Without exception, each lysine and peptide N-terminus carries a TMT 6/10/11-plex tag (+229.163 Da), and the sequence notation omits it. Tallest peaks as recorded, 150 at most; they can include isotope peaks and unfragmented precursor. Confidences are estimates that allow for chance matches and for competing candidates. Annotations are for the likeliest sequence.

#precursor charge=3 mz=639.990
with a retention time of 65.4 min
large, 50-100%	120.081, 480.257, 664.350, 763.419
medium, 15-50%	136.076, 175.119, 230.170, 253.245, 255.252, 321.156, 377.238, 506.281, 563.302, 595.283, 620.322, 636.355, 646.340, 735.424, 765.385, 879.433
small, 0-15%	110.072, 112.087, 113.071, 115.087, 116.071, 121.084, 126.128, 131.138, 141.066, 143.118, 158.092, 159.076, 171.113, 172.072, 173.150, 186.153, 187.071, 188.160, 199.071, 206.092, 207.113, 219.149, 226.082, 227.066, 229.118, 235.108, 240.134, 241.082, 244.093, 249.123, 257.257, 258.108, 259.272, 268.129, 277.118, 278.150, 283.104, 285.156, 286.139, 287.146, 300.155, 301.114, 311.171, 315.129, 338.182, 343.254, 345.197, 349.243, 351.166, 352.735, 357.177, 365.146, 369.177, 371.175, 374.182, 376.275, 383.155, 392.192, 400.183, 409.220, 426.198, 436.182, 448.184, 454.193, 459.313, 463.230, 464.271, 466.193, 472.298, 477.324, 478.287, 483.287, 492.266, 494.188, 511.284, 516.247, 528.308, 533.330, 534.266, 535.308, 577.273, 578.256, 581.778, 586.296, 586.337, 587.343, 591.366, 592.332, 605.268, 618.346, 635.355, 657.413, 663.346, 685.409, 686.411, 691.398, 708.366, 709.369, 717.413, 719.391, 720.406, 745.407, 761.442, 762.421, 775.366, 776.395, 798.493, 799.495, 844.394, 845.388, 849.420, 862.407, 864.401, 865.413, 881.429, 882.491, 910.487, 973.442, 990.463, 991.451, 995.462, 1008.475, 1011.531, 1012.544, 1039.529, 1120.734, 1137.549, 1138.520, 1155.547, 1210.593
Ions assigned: 175.119 is y1 +R, 338.182 is y2 +Y, 409.220 is y3 +A, 480.257 is y4 +A, 595.283 is y5 +D, 708.366 is y6 +I, 765.385 is y7 +G, 879.433 is y8 +N, 1008.475 is y9 +E, 1155.547 is y10 +F, 377.238 is b1 +F, 506.281 is b2 +E, 563.302 is b3 +G, 664.350 is b4 +T, 763.419 is b5 +V, 910.487 is b6 +F, 1039.529 is b7 +E, 1210.593 is b9 +NG, 158.092 is y1-NH3, 321.156 is y2-NH3, 392.192 is y3-NH3, 463.230 is y4-NH3, 577.273 is y5-H2O, 578.256 is y5-NH3, 862.407 is y8-NH3, 990.463 is y9-H2O, 991.451 is y9-NH3, 1138.520 is y10-NH3, 646.340 is b4-H2O, 745.407 is b5-H2O, 349.243 is a1, 478.287 is a2, 535.308 is a3, 636.355 is a4, 735.424 is a5, 882.491 is a6, 1011.531 is a7, 141.066 is int GT-H2O, 143.118 is int GI-CO, 159.076 is int GT, 171.113 is int GI, 172.072 is int NG, 187.071 is int EG, 207.113 is int AY-CO, 226.082 is int EN-H2O, 229.118 is int ID, 235.108 is int AY, 244.093 is int EN, 249.123 is int FE-CO, 258.108 is int DAA, 277.118 is int FE, 283.104 is int ENG-H2O, 285.156 is int NGI, 286.139 is int GID, 300.155 is int IDA, 301.114 is int ENG, 357.177 is int GIDA, 400.183 is int NGID, 448.184 is int FENG, 112.087 is immonium R-NH3, 120.081 is immonium F, 136.076 is immonium Y, 230.170 is intact tag, 126.128 is tag reporter, 131.138 is tag reporter, 121.084 is immonium F+i, 709.369 is y6+i
Potential peptides: {"FEGTVFENGIDAAYR": 0.99}
Formula: C84[13C]4H129N20[15N]O27
Explained intensity: 79%
Backbone bonds with an ion: 14 of 14
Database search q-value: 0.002
Peptide ends: one end was not made by the enzyme
Residues the ladder does not order: none

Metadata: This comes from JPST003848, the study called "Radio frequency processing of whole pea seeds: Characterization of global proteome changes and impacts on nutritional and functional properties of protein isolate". The sample material stems from Lathyrus oleraceus subsp. oleraceus. The sample: material: seed protein isolate. Enzyme: trypsin. The mass spectrometer was Q Exactive.